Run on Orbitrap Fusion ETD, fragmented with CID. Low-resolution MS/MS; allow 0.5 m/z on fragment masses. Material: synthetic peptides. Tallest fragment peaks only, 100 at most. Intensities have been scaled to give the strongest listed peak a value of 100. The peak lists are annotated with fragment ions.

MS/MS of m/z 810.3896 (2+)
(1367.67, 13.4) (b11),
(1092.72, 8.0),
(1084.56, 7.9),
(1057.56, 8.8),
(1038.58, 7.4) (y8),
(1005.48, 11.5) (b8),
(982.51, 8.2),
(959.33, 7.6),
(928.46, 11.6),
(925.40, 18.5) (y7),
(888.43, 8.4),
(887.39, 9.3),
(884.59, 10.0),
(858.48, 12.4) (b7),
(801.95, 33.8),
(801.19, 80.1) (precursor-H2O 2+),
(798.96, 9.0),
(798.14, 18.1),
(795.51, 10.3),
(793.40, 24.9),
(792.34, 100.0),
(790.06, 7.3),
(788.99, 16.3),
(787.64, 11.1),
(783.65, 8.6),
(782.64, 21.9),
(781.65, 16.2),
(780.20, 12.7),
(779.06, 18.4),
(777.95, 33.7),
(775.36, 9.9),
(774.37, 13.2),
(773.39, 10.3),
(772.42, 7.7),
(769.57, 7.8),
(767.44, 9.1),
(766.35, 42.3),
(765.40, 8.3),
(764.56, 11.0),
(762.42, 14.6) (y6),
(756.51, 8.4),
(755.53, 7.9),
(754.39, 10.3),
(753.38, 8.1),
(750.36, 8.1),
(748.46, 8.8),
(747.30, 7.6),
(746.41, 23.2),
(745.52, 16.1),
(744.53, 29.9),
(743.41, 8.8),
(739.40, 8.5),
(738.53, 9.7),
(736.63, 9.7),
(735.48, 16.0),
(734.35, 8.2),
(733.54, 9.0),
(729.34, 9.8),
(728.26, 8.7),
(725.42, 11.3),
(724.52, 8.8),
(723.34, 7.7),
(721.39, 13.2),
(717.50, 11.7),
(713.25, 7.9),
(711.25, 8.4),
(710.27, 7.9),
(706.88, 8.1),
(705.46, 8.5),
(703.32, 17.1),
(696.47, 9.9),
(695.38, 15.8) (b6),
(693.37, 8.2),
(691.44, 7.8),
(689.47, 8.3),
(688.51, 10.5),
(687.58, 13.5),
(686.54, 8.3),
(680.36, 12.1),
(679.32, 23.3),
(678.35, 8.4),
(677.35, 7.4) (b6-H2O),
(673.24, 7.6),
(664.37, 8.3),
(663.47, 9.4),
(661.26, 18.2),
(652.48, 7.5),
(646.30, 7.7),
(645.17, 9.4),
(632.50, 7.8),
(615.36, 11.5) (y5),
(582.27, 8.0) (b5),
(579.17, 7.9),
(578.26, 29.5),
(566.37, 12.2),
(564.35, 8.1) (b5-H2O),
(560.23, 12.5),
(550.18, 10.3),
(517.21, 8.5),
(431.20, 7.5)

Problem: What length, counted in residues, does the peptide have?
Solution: 13 amino acid residues.

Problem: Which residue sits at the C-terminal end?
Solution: Histidine (H).

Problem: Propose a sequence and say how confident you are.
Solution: LTTEHLYFTFNPH 90%

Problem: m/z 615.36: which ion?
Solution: m/z 615.36: y5, the last 5 residues (TFNPH), charge 1+.

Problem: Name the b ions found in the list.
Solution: b5, b6, b7, b8 and b11.

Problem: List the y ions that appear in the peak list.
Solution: y5, y6, y7 and y8.